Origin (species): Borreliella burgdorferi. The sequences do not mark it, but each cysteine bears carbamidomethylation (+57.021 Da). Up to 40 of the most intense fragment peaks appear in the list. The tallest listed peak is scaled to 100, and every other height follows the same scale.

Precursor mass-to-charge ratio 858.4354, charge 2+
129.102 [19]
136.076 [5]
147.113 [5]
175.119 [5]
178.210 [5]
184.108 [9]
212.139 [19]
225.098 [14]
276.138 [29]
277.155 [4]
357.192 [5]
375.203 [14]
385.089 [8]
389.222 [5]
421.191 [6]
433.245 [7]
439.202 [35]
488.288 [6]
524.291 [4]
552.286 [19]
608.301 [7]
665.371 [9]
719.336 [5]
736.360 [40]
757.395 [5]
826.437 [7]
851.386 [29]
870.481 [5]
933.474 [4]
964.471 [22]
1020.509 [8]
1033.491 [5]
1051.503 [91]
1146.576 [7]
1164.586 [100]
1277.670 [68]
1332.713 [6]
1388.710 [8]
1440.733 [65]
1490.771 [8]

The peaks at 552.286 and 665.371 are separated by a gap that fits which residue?
Between the peaks lies a gap of 113.085, matching leucine or isoleucine (L/I), for which the residue mass is 113.084.

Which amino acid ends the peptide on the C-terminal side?
Arginine, R.

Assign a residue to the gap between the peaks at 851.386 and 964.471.
The difference is 113.085, which corresponds to leucine or isoleucine (L/I), residue mass 113.084.

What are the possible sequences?
- M(+15.99)KYILSIDQGTTSSR (confident)

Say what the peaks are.
- 175.119: y1
- 608.301: y6
- 736.360: y7
- 851.386: y8
- 964.471: y9
- 1051.503: y10
- 1164.586: y11
- 1277.670: y12
- 1440.733: y13
- 276.138: b2
- 439.202: b3
- 552.286: b4
- 665.371: b5
- 433.245: b7++
- 719.336: y7-NH3
- 1033.491: y10-H2O
- 1146.576: y11-H2O
- 212.139: b2-CH4SO
- 375.203: b3-CH4SO
- 421.191: b3-H2O
- 488.288: b4-CH4SO
- 524.291: a4
- 826.437: prec-CH4SO++
- 277.155: internal YI
- 136.076: imm Y